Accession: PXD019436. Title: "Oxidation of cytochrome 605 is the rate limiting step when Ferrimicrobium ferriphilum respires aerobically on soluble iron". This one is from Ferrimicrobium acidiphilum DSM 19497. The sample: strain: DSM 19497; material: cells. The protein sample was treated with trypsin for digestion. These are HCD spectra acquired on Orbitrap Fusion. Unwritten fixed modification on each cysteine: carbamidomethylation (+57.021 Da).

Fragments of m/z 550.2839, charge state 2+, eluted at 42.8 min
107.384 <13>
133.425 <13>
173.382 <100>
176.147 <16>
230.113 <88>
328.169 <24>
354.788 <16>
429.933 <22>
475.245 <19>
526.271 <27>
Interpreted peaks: 230.113 [y2+]; 526.271 [y6+]; 328.169 [int(PMV)]; 475.245 [b4+]
Candidates:
- VFPMVPAGAPN [80%]